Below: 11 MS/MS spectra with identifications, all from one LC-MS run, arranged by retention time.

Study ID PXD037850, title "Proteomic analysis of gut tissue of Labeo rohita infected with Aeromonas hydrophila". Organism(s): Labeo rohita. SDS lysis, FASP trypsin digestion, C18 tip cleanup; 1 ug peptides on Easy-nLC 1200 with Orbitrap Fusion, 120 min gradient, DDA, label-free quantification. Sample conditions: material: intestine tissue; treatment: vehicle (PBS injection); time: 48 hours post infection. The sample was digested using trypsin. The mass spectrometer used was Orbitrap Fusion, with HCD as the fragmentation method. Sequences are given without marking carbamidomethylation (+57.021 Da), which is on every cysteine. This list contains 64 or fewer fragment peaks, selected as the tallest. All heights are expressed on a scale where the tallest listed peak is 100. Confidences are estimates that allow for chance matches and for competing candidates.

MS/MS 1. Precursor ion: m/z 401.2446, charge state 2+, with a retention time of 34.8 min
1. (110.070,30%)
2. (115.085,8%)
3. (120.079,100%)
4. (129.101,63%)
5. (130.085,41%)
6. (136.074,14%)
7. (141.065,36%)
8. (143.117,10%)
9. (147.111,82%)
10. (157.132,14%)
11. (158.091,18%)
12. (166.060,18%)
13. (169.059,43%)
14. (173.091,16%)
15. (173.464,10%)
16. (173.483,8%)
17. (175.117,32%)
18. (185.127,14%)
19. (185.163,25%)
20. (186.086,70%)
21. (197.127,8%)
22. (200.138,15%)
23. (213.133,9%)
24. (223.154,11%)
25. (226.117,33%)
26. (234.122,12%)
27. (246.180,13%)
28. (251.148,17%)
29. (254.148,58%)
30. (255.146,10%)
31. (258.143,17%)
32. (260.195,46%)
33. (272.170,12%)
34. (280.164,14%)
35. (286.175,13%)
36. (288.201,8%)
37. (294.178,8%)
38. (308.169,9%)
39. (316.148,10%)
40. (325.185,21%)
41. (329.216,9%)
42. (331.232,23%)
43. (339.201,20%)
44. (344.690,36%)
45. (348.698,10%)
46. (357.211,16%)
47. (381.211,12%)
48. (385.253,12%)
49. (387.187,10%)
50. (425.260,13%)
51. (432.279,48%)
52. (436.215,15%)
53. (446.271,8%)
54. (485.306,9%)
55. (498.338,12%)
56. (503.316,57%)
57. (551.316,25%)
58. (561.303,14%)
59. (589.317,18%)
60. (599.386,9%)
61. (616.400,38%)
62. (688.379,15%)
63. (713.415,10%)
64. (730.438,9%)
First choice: ANLATAIK (confidence 99%)
Mods: none
Calculated monoisotopic mass: 800.4756 Da
Explained intensity: 41%
Species: Labeo rohita
Ions assigned: 147.111 y1 +K, 260.195 y2 +I, 331.232 y3 +A, 432.279 y4 +T, 503.316 y5 +A, 616.400 y6 +L, 730.438 y7 +N, 186.086 b2 +AN, 129.101 y1-H2O, 130.085 y1-NH3, 485.306 y5-H2O, 713.415 y7-NH3, 357.211 y7-NH3^2+, 169.059 b2-NH3, 158.091 a2, 286.175 LAT internal

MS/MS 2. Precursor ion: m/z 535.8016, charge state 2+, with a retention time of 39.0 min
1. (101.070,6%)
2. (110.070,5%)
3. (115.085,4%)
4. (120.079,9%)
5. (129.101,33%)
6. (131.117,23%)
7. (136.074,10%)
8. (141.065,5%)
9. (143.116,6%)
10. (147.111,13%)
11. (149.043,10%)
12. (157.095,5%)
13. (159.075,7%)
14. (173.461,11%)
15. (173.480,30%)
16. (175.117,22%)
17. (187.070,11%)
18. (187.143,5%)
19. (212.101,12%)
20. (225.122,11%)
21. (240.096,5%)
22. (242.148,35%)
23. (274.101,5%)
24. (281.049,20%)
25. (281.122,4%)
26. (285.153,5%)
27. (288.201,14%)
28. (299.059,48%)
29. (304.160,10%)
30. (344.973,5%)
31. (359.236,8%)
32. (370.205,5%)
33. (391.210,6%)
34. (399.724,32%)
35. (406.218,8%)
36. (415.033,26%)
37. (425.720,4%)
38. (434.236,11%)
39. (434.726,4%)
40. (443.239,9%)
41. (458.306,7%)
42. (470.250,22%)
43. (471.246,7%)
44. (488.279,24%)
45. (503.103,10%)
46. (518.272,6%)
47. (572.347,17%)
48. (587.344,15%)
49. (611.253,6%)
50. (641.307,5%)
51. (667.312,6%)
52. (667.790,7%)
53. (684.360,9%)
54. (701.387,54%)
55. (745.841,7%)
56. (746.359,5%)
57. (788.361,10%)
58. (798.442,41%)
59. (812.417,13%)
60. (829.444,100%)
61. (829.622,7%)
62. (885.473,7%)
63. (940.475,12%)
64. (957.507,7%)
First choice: LQQENGILR (confidence 99%)
Mods: none
Calculated monoisotopic mass: 1069.5880 Da
Explained intensity: 38%
Species: Labeo rohita
Ions assigned: 175.117 y1 +R, 288.201 y2 +L, 458.306 y4 +GI, 572.347 y5 +N, 701.387 y6 +E, 829.444 y7 +Q, 957.507 y8 +Q, 242.148 b2 +LQ, 370.205 b3 +Q, 684.360 y6-NH3, 812.417 y7-NH3, 406.218 y7-H2O^2+, 940.475 y8-NH3, 470.250 y8-H2O^2+, 225.122 b2-NH3, 285.153 NGI internal, 101.070 Imm-Q

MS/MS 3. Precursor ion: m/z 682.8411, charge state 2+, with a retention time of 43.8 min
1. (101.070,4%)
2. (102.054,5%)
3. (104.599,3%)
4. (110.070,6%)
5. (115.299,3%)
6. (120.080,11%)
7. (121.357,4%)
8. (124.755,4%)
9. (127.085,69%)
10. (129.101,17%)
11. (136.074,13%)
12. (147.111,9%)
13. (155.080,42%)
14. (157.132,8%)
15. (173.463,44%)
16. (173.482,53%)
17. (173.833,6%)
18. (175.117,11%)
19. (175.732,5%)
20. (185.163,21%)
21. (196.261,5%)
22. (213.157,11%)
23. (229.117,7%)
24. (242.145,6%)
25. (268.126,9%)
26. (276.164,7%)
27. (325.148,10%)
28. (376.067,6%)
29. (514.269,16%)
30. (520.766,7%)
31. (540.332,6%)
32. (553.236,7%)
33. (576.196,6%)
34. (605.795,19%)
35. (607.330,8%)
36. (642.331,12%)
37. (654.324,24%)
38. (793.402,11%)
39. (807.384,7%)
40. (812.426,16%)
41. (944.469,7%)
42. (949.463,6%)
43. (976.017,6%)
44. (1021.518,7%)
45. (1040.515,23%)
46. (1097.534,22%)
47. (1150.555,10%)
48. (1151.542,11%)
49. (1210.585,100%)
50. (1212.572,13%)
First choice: GPP(+15.99)GPMGIQGPQGR (confidence 99%)
Mods: oxidation on P3
Calculated monoisotopic mass: 1363.6667 Da
Explained intensity: 54%
Species: Labeo rohita
Ions assigned: 175.117 y1 +R, 514.269 y5, 642.331 y6 +Q, 812.426 y8 +GI, 1040.515 y10 +PM, 520.766 y10^2+, 1097.534 y11 +G, 1210.585 y12 +P(+15.99), 605.795 y12^2+, 654.324 y13^2+ +P, 155.080 b2 +GP, 268.126 b3 +P(+15.99), 325.148 b4 +G, 553.236 b6 +PM, 127.085 a2, 242.145 IQ internal, 101.070 Imm-Q

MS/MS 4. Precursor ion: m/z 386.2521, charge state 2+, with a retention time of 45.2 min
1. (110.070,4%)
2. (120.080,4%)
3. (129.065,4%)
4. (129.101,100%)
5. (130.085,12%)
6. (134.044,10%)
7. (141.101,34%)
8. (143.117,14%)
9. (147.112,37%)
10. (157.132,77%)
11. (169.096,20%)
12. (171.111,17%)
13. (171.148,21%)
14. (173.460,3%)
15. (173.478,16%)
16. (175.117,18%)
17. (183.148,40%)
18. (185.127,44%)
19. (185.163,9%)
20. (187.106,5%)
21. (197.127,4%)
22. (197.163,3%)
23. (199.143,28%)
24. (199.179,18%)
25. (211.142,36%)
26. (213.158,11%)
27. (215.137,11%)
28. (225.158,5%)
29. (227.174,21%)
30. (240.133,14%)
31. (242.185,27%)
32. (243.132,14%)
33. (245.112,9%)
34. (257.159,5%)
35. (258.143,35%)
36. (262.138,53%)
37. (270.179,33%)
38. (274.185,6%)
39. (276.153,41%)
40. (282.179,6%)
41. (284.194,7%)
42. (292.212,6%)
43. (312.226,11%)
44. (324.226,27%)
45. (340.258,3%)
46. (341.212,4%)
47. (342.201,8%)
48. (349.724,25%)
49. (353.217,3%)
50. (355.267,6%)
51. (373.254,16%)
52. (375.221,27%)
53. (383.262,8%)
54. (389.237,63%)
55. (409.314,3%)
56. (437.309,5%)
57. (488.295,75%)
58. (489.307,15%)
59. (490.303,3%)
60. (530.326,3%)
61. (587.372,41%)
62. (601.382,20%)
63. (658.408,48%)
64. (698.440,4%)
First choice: LAVVLEK (confidence 99%)
Mods: none
Calculated monoisotopic mass: 770.4902 Da
Explained intensity: 44%
Species: Labeo rohita
Ions assigned: 147.112 y1 +K, 276.153 y2 +E, 389.237 y3 +L, 587.372 y5 +VV, 658.408 y6 +A, 185.127 b2 +LA, 284.194 b3 +V, 383.262 b4 +V, 129.101 y1-H2O, 130.085 y1-NH3, 258.143 y2-H2O, 157.132 a2, 355.267 a4, 270.179 AVV internal, 312.226 VVL internal, 342.201 VLE internal

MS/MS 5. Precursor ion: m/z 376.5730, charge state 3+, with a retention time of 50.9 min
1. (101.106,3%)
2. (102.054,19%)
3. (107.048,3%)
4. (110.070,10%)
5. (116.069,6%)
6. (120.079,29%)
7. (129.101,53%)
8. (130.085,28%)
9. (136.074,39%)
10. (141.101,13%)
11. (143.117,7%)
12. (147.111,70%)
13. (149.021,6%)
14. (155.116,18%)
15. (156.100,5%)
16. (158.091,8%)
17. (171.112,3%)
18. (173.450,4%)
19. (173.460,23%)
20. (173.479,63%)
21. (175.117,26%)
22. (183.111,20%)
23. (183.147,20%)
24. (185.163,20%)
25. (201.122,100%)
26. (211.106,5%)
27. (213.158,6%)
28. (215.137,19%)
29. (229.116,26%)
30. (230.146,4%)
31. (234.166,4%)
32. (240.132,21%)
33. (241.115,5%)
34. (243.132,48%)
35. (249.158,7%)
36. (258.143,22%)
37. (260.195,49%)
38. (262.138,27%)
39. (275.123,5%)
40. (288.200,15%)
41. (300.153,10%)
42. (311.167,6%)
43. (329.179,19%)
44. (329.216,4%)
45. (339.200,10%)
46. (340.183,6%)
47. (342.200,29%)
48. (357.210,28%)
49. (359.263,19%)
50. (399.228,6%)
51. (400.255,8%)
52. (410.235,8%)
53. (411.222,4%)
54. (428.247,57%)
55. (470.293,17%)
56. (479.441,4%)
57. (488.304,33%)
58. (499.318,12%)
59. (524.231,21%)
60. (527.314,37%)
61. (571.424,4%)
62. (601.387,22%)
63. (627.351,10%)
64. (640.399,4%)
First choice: KEVAVLEVIK (confidence 99%)
Mods: none
Calculated monoisotopic mass: 1126.6962 Da
Explained intensity: 47%
Species: Labeo rohita
Ions assigned: 147.111 y1 +K, 260.195 y2 +I, 359.263 y3 +V, 488.304 y4 +E, 601.387 y5 +L, 258.143 b2 +KE, 357.210 b3 +V, 428.247 b4 +A, 527.314 b5 +V, 640.399 b6 +L, 129.101 y1-H2O, 130.085 y1-NH3, 470.293 y4-H2O, 240.132 b2-H2O, 241.115 b2-NH3, 339.200 b3-H2O, 340.183 b3-NH3, 410.235 b4-H2O, 411.222 b4-NH3, 101.106 a1, 230.146 a2, 329.216 a3, 400.255 a4, 499.318 a5, 300.153 EVA internal, 342.200 VLE internal, 102.054 Imm-E

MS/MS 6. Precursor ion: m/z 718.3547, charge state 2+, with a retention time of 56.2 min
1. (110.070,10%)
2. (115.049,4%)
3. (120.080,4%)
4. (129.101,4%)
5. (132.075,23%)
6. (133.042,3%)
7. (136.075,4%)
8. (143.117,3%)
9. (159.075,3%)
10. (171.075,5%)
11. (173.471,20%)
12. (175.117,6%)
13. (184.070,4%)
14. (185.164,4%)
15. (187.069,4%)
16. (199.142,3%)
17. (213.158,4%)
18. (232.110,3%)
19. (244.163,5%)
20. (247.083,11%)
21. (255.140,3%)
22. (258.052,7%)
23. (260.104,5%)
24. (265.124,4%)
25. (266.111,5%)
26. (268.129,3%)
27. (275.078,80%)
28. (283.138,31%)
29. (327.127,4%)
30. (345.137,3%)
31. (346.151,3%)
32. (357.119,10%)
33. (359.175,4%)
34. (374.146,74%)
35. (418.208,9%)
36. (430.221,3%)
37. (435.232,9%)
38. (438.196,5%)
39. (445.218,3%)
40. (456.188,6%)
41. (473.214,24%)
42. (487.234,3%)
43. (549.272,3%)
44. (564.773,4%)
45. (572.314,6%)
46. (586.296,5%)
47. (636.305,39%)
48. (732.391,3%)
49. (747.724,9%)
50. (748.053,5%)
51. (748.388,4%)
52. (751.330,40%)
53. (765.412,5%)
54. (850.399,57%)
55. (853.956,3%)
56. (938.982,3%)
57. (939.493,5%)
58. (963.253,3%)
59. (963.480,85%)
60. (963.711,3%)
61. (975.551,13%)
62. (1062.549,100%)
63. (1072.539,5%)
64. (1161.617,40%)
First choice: NCVVLVDSNPYR (confidence 99%)
Mods: only the fixed ones
Calculated monoisotopic mass: 1434.6925 Da
Explained intensity: 74%
Ions assigned: 175.117 y1 +R, 435.232 y3 +PY, 549.272 y4 +N, 636.305 y5 +S, 751.330 y6 +D, 850.399 y7 +V, 963.480 y8 +L, 1062.549 y9 +V, 1161.617 y10 +V, 275.078 b2 +NC, 374.146 b3 +V, 473.214 b4 +V, 586.296 b5 +L, 418.208 y3-NH3, 258.052 b2-NH3, 357.119 b3-NH3, 456.188 b4-NH3, 247.083 a2, 346.151 a3, 445.218 a4, 185.164 VL-CO internal, 199.142 VV internal, 213.158 VL internal, 232.110 CV-CO internal, 260.104 CV internal, 359.175 CVV internal, 133.042 Imm-C(cam), 136.075 Imm-Y

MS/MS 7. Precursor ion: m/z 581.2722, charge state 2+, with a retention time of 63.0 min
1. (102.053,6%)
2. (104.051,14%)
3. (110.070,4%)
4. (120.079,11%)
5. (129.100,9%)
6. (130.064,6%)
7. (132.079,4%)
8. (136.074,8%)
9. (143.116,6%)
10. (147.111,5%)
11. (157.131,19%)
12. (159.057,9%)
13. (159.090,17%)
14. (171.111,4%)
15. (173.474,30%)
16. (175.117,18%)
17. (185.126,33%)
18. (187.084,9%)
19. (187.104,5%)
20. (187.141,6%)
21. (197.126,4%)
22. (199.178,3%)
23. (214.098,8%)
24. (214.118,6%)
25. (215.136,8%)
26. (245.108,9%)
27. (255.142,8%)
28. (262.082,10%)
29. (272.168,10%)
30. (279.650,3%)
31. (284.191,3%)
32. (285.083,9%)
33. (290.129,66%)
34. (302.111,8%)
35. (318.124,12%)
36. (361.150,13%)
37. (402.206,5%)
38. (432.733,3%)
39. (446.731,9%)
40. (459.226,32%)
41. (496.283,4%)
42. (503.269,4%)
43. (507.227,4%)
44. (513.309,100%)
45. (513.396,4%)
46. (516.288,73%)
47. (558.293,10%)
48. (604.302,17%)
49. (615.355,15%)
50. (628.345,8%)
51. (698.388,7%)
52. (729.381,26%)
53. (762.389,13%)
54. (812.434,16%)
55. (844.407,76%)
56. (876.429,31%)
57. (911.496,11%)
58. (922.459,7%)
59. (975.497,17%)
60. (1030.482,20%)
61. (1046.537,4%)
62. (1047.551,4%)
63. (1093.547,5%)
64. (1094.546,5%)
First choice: MWDTDPLQR (confidence 99%)
Mods: none
Calculated monoisotopic mass: 1160.5284 Da
Explained intensity: 38%
Ions assigned: 175.117 y1 +R, 513.309 y4 +PLQ, 729.381 y6 +TD, 844.407 y7 +D, 1030.482 y8 +W, 318.124 b2 +MW, 496.283 y4-NH3, 290.129 a2, 104.051 Imm-M, 159.090 Imm-W

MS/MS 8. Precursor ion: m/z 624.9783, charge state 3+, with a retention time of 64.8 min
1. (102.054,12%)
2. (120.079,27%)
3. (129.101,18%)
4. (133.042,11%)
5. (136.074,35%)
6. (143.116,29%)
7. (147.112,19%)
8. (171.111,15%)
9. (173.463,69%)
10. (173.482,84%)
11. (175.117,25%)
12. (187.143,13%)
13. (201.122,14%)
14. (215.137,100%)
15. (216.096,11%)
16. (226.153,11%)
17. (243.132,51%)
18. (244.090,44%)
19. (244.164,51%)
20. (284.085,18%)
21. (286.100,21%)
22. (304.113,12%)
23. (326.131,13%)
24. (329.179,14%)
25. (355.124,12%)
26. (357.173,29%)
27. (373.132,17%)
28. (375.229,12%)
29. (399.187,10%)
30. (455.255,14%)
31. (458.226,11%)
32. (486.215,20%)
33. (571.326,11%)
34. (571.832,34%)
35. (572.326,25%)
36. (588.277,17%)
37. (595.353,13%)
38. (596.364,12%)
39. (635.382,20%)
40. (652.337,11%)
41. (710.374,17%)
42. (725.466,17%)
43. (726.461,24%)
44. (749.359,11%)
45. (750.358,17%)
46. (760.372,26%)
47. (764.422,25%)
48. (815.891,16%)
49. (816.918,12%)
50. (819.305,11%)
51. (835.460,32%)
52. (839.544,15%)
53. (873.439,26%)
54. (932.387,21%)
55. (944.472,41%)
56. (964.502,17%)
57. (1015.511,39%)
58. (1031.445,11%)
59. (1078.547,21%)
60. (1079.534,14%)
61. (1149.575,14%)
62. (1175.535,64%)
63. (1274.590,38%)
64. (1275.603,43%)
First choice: IEGDAIVCAAYSHELPK (confidence 99%)
Mods: only the fixed ones
Calculated monoisotopic mass: 1871.9087 Da
Explained intensity: 41%
Ions assigned: 147.112 y1 +K, 244.164 y2 +P, 710.374 y6, 873.439 y7 +Y, 944.472 y8 +A, 1015.511 y9 +A, 1175.535 y10 +C, 588.277 y10^2+, 815.891 y15^2+, 243.132 b2 +IE, 486.215 b5 +GDA, 129.101 y1-H2O, 226.153 y2-H2O, 215.137 a2, 244.090 GDA internal, 357.173 GDAI internal, 373.132 EGDA internal, 102.054 Imm-E, 133.042 Imm-C(cam), 136.074 Imm-Y

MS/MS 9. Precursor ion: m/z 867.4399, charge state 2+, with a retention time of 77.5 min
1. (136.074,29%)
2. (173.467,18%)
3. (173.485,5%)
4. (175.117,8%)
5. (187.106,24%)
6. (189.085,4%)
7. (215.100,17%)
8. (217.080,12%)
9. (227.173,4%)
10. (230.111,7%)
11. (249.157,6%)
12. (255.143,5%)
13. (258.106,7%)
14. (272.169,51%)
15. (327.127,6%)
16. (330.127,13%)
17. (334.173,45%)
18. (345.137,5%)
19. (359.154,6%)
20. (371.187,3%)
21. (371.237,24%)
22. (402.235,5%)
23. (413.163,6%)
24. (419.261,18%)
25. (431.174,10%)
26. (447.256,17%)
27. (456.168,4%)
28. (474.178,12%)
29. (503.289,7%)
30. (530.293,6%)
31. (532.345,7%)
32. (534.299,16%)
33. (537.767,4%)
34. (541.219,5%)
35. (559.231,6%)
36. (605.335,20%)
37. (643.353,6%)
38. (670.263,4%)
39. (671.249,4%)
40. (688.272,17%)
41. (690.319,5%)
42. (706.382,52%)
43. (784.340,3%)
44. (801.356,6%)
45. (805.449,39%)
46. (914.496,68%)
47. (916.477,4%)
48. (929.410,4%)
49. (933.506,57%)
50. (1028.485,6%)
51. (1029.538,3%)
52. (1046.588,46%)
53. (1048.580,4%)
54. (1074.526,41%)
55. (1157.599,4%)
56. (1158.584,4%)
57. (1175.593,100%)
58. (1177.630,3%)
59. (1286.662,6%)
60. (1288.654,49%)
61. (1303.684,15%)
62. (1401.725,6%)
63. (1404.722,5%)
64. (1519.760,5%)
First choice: DVDTQELQVTAYVPR (confidence 99%)
Mods: none
Calculated monoisotopic mass: 1732.8632 Da
Explained intensity: 56%
Ions assigned: 175.117 y1 +R, 272.169 y2 +P, 371.237 y3 +V, 534.299 y4 +Y, 605.335 y5 +A, 706.382 y6 +T, 805.449 y7 +V, 933.506 y8 +Q, 1046.588 y9 +L, 1303.684 y11 +QE, 1404.722 y12 +T, 1519.760 y13 +D, 215.100 b2 +DV, 330.127 b3 +D, 431.174 b4 +T, 559.231 b5 +Q, 688.272 b6 +E, 801.356 b7 +L, 929.410 b8 +Q, 1028.485 b9 +V, 255.143 y2-NH3, 916.477 y8-NH3, 1286.662 y11-NH3, 413.163 b4-H2O, 541.219 b5-H2O, 670.263 b6-H2O, 671.249 b6-NH3, 187.106 a2, 189.085 DT-CO internal, 217.080 DT internal, 230.111 TQ internal, 258.106 QE internal, 327.127 DTQ-H2O internal, 345.137 DTQ internal, 359.154 TQE internal, 371.187 QEL internal, 474.178 DTQE internal, 136.074 Imm-Y
Another precursor seems to contribute: LGYILTCPSNLGTGLR [z=2] - 334.173 b3, 447.256 b4, 503.289 y5, 914.496 y9, 1074.526 y10, 1288.654 y12

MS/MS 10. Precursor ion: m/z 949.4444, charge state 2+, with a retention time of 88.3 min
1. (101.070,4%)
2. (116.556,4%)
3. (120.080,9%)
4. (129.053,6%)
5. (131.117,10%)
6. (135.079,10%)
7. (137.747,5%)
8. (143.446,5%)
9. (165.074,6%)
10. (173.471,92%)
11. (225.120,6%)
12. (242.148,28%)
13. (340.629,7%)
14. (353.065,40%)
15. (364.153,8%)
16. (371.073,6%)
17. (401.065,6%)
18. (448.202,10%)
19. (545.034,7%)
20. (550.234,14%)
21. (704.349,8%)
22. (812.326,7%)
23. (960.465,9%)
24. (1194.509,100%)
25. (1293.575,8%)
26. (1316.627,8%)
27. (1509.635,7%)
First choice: LQFTDVPGDIFDSQCR (confidence 90%)
Mods: only the fixed ones
Calculated monoisotopic mass: 1896.8676 Da
Explained intensity: 45%
Ions assigned: 550.234 y4, 812.326 y6 +FD, 1194.509 y10, 1293.575 y11 +V, 1509.635 y13 +TD, 242.148 b2 +LQ, 704.349 b6, 225.120 b2-NH3, 101.070 Imm-Q, 120.080 Imm-F

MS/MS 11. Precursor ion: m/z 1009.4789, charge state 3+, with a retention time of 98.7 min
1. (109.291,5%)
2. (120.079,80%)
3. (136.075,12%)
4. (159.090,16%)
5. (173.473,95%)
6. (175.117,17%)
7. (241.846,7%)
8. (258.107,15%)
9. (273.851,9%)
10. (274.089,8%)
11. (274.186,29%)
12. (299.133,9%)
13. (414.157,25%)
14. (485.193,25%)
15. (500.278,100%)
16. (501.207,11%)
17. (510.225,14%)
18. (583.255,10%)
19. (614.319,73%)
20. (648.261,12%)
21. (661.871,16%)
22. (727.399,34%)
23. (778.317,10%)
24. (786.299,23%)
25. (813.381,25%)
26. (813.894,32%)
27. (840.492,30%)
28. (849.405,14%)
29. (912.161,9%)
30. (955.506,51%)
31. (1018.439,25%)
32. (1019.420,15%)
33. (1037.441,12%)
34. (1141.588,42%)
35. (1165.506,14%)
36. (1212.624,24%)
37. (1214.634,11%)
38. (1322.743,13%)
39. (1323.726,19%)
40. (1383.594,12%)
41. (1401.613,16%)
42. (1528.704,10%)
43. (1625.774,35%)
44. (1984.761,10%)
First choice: QEIEGAGSYTFFAPSNDAWDLLNPEVR (confidence 90%)
Mods: none
Calculated monoisotopic mass: 3025.4094 Da
Explained intensity: 68%
Ions assigned: 175.117 y1 +R, 274.186 y2 +V, 500.278 y4 +PE, 614.319 y5 +N, 727.399 y6 +L, 840.492 y7 +L, 955.506 y8 +D, 1141.588 y9 +W, 1212.624 y10 +A, 1528.704 y13 +SND, 1625.774 y14 +P, 813.381 y14^2+, 258.107 b2 +QE, 1401.613 b13, 1018.439 b10-H2O, 1019.420 b10-NH3, 1165.506 b11-H2O, 1383.594 b13-H2O, 299.133 PSN internal, 414.157 PSND internal, 485.193 PSNDA internal, 120.079 Imm-F, 136.075 Imm-Y, 159.090 Imm-W